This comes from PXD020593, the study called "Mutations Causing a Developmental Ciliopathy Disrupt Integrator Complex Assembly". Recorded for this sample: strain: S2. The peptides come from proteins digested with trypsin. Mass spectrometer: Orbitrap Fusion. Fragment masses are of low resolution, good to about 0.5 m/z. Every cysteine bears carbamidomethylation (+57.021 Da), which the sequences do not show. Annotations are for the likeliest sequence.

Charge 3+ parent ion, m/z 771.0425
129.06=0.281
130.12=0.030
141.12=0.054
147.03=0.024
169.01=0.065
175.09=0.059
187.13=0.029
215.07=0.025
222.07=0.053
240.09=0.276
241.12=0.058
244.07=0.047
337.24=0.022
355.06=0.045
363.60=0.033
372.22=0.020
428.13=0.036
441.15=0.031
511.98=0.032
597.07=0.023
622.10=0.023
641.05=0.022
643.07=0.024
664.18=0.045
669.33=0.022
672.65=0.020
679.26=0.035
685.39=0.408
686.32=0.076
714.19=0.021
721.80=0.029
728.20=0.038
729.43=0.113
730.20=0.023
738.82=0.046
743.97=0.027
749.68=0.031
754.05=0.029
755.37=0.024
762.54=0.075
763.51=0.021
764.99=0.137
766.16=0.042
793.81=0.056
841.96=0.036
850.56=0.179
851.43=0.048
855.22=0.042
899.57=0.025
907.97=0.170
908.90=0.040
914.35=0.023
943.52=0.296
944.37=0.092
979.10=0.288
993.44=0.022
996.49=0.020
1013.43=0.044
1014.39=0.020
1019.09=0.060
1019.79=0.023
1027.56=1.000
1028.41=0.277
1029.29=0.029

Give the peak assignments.
175.09 -> y1 +R; 441.15 -> y3 +HE; 850.56 -> y14^2; 907.97 -> y15^2 +D; 943.52 -> y16^2 +A; 979.10 -> y17^2 +A; 1027.56 -> y18^2 +P; 685.39 -> y18^3; 355.06 -> b3 +EKP; 240.09 -> b2-18; 337.24 -> b3-18; 764.99 -> p-18^3

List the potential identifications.
1. EKPAADLESSVLTDEERHER (firm, 99%)

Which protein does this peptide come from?
Replication factor C subunit 1 (Gnf1, P35600, Drosophila melanogaster), residues 185 to 204.

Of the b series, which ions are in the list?
b3.

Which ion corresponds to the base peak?
The ion observed at m/z 1027.56 is y18^2. It represents the last 18 residues (PAADLESSVLTDEERHER), charge 2+.